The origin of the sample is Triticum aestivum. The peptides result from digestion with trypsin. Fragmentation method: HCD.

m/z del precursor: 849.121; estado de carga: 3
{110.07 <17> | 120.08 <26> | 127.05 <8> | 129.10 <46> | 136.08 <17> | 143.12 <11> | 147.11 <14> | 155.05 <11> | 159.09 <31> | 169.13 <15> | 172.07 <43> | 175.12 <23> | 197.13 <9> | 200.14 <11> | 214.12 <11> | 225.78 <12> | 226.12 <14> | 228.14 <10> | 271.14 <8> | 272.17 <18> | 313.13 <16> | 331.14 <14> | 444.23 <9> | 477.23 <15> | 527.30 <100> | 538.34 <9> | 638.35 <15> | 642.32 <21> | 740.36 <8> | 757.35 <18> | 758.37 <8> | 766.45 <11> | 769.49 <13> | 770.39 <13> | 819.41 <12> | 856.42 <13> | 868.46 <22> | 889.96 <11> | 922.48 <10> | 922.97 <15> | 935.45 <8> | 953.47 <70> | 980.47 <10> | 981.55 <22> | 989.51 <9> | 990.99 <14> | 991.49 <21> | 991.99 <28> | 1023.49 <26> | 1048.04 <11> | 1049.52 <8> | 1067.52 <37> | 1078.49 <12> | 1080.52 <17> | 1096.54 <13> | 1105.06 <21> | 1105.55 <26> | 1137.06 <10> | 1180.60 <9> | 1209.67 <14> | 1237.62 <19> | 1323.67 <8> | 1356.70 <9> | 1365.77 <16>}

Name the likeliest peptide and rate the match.
#1 GSWIKPGAAIIDVGINPVDDPASPR | near certain

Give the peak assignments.
| m/z | ion |
|---|---|
| 527.30 | y5 |
| 953.47 | y9 |
| 1067.52 | y10 |
| 159.09 | Imm-W |
| 175.12 | y1 |
| 868.46 | b9 |
| 981.55 | b10 |
| 642.32 | y6 |
| 1237.62 | y12 |
| 757.35 | y7 |
| 272.17 | y2 |
| 1365.77 | b14 |
| 313.13 | b3-H2O |
| 477.23 | y9++ |
| 169.13 | int(PV-CO) |
| 331.14 | b3 |
| 226.12 | int(PGA) |
| 1209.67 | b12 |
| 856.42 | y8 |
| 200.14 | int(IN-CO) |
| 228.14 | int(IN) |
| 1180.60 | y11 |
| 197.13 | int(PV) |
| 444.23 | b4 |
| 127.05 | b2-H2O |
| 935.45 | y9-H2O |

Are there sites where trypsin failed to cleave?
Missed sites: 0.

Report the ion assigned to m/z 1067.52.
Assignment for m/z 1067.52: y10, i.e. the last 10 residues (NPVDDPASPR), charge 1+.

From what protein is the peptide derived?
Methenyltetrahydrofolate cyclohydrolase (CFC21_091367, A0A9R1LG51), residues 299 to 323; number of other genes with the same peptide: 2.